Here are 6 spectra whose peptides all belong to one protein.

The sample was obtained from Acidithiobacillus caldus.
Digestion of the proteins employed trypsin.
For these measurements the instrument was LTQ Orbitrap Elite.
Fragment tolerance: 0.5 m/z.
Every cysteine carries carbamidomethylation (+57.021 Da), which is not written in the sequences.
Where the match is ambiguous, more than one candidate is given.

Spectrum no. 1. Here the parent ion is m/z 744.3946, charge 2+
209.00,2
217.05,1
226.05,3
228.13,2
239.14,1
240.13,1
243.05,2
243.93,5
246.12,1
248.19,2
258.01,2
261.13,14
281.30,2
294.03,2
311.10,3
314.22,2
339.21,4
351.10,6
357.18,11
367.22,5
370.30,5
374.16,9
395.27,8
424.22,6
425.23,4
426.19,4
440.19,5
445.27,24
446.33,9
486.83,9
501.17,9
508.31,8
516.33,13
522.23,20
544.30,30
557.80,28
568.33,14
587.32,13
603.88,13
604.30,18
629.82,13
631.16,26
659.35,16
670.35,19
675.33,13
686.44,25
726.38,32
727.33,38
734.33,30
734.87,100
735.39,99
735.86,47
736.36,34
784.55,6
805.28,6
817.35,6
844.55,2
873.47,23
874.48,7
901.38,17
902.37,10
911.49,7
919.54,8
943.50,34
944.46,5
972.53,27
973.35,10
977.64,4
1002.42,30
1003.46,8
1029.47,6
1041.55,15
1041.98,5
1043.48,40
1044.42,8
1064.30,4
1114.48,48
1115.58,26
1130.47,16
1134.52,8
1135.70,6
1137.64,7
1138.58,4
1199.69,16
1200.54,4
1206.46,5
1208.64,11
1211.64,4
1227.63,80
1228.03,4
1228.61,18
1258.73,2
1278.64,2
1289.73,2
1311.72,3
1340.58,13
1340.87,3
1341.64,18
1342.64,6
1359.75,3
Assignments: 261.13 = y2 +NK, 374.16 = y3 +I, 445.27 = y4 +A, 516.33 = y5 +A, 587.32 = y6 +A, 817.35 = y8 +VM, 424.22 = b4, 901.38 = b8, 972.53 = b9 +A, 486.83 = b9++, 1043.48 = b10 +A, 522.23 = b10++, 1114.48 = b11 +A, 557.80 = b11++, 1227.63 = b12 +I, 1341.64 = b13 +N, 243.05 = y2-H2O, 357.18 = y3-NH3, 873.47 = a8, 735.39 = precursor-H2O++, 446.33 = y4 13C, 902.37 = b8 13C, 973.35 = b9 13C, 1044.42 = b10 13C, 1115.58 = b11 13C, 1342.64 = b13 13C
Sequence: GPLRSCVMAAAINK
Posterior probability: 98%

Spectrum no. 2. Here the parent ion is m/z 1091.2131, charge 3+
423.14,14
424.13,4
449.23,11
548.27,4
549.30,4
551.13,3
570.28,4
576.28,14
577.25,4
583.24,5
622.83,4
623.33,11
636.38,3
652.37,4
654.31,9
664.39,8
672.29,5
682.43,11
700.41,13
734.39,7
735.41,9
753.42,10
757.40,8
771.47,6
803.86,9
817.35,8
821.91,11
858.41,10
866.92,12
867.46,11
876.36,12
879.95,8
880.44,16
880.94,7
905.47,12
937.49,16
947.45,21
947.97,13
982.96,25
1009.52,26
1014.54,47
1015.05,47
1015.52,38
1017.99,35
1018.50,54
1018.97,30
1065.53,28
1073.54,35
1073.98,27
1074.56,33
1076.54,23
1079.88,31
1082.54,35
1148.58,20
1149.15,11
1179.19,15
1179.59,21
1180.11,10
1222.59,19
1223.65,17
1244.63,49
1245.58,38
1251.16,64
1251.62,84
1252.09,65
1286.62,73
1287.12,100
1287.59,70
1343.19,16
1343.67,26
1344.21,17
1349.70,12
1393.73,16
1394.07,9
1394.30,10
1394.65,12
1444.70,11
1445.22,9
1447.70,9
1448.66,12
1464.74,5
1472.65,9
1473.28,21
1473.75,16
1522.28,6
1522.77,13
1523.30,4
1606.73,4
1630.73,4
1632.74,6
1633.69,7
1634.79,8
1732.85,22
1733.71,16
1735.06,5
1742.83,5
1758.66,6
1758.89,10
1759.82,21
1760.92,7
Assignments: 576.28 = y5, 876.36 = y8 +GNE, 1076.54 = y10 +VT, 1244.63 = y12 +PA, 821.91 = y15++ +ERI, 1179.19 = y22++, 1222.59 = y23++ +S, 1251.16 = y24++ +G, 1287.12 = y25++ +A, 1343.19 = y26++ +L, 1393.73 = y27++ +T, 1444.70 = y28++ +T, 1472.65 = y29++ +G, 1522.28 = y30++ +V, 700.41 = b7, 771.47 = b8 +A, 1758.89 = b18, 880.44 = b18++, 1148.58 = b23++, 682.43 = b7-H2O, 753.42 = b8-H2O, 858.41 = y8-H2O or y25+++, 1014.54 = y19++ or b20++, 577.25 = y5 13C, 1245.58 = y12 13C
Sequence: VEVGTTLAGSEVTGTQVERIPAVTGNEPGSCR
Posterior probability: 99%

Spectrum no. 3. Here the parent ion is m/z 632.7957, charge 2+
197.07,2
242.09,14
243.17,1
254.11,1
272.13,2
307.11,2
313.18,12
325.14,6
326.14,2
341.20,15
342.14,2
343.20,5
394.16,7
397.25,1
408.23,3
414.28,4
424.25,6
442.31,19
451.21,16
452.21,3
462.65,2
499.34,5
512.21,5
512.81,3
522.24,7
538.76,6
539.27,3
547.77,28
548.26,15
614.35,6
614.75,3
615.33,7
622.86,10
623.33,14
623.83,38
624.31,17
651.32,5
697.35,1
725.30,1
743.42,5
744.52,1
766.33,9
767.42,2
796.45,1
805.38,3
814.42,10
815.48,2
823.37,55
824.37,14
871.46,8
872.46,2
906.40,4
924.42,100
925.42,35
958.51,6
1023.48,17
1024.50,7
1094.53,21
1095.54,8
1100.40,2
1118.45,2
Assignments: 307.11 = y2 +CK, 394.16 = y3 +S, 451.21 = y4 +G, 522.24 = y5 +A, 651.32 = y6 +E, 766.33 = y7 +D, 823.37 = y8 +G, 924.42 = y9 +T, 462.65 = y9++, 1023.48 = y10 +V, 512.21 = y10++, 1094.53 = y11 +A, 547.77 = y11++, 242.09 = b3 +AVA, 341.20 = b4 +V, 442.31 = b5 +T, 499.34 = b6 +G, 614.35 = b7 +D, 743.42 = b8 +E, 814.42 = b9 +A, 871.46 = b10 +G, 958.51 = b11 +S, 805.38 = y8-H2O, 906.40 = y9-H2O, 538.76 = y11-H2O++, 424.25 = b5-H2O, 796.45 = b9-H2O, 313.18 = a4, 414.28 = a5, 623.83 = precursor-H2O++, 452.21 = y4 13C, 744.52 = b8 13C, 767.42 = y7 13C, 815.48 = b9 13C, 824.37 = y8 13C, 872.46 = b10 13C, 925.42 = y9 13C, 1024.50 = y10 13C, 1095.54 = y11 13C
Sequence: AVAVTGDEAGSCK
Posterior probability: 99%

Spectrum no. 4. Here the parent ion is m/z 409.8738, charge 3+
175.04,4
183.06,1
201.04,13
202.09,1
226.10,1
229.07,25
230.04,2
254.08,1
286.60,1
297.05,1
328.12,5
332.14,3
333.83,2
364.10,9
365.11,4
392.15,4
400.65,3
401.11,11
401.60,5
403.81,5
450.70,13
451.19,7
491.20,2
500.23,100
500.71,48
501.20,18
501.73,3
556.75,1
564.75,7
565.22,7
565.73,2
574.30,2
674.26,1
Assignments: 175.04 = y1 +R, 364.10 = y6++, 450.70 = y8++ +SS, 500.23 = y9++ +V, 564.75 = y10++ +E, 229.07 = b2 +VE, 328.12 = b3 +V, 491.20 = y9-H2O++, 201.04 = a2
Sequence: VEVSSTQHGQR
Posterior probability: 99%

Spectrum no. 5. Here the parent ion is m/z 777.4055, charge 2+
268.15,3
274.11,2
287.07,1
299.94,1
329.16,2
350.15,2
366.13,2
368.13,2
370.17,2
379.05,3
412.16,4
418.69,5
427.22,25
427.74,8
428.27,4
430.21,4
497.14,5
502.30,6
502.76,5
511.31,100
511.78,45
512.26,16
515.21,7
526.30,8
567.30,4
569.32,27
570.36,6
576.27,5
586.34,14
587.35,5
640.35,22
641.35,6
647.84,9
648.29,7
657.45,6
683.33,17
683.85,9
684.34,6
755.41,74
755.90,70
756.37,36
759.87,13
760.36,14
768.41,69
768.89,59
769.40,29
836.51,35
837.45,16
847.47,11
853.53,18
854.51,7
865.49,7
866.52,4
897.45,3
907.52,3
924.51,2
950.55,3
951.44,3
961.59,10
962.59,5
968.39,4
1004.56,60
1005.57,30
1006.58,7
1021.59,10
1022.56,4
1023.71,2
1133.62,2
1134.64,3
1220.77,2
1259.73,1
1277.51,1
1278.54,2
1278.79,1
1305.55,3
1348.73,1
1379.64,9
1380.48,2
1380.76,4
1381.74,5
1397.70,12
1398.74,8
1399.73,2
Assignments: 586.34 = y5, 657.45 = y6 +A, 853.53 = y8 +PV, 427.22 = y8++, 1021.59 = y10 +PA, 511.31 = y10++, 647.84 = y13++ +GSE, 683.85 = y14++ +A, 897.45 = b10, 968.39 = b11 +A, 1379.64 = b15, 569.32 = y5-NH3, 640.35 = y6-NH3, 836.51 = y8-NH3, 907.52 = y9-NH3, 1004.56 = y10-NH3, 1133.62 = y11-NH3, 515.21 = b6-H2O, 950.55 = b11-H2O, 768.41 = precursor-H2O++, 570.36 = y5-NH3 13C, 587.35 = y5 13C, 641.35 = y6-NH3 13C, 837.45 = y8-NH3 13C, 854.51 = y8 13C, 1005.57 = y10-NH3 13C, 1022.56 = y10 13C, 1380.48 = b15 13C
Sequence: TSAGSEPAPVAPASRR
Posterior probability: 99%

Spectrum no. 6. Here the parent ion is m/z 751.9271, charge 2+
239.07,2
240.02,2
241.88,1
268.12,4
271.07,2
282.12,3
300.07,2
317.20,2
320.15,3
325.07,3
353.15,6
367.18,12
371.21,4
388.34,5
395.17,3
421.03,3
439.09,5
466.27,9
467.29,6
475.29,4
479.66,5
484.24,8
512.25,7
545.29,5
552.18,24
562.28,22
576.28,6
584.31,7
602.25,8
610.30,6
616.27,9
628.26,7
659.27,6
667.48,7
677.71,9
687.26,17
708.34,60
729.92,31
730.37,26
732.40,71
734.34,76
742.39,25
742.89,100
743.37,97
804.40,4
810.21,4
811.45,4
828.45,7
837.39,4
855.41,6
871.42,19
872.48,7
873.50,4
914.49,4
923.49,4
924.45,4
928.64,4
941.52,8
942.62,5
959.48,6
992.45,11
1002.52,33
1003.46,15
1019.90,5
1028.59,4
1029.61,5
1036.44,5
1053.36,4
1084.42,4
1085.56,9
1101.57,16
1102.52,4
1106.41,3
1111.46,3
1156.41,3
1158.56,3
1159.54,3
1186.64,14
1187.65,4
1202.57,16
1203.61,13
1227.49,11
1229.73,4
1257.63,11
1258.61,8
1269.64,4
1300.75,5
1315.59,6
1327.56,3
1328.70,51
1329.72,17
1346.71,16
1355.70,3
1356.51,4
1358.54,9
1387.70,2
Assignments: 317.20 = y3 +AAR, 388.34 = y4 +A, 475.29 = y5 +S, 562.28 = y6 +S, 732.40 = y8 +GL, 610.30 = y12++, 484.24 = b5, 828.45 = b8 +MRG, 941.52 = b9 +L, 1028.59 = b10 +S, 1186.64 = b12 +SA, 1257.63 = b13 +A, 1328.70 = b14 +A, 300.07 = y3-NH3, 371.21 = y4-NH3, 545.29 = y6-NH3, 871.42 = y9-NH3, 1002.52 = y10-NH3, 1101.57 = y11-NH3, 1202.57 = y12-NH3, 367.18 = b4-H2O, 466.27 = b5-H2O, 811.45 = b8-NH3, 923.49 = b9-H2O, 924.45 = b9-NH3, 1229.73 = a13, 1300.75 = a14, 742.89 = precursor-H2O++, 872.48 = y9-NH3 13C, 942.62 = b9 13C, 1003.46 = y10-NH3 13C, 1102.52 = y11-NH3 13C, 1187.65 = b12 13C, 1203.61 = y12-NH3 13C, 1258.61 = b13 13C, 1329.72 = b14 13C
Sequence: VALTVMRGLSSAAAR
Posterior probability: 99%

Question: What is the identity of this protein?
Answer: Carboxysome shell protein (BAE27_10680, A0A1E7YL28).

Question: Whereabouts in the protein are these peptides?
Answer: VALTVMRGLSSAAAR (130-144), VEVGTTLAGSEVTGTQVERIPAVTGNEPGSCR (192-223), AVAVTGDEAGSCK (270-282), VEVSSTQHGQR (428-438), TSAGSEPAPVAPASRR (637-652), GPLRSCVMAAAINK (771-784).

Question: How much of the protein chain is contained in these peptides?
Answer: They account for 101 of the protein's 818 residues (12%).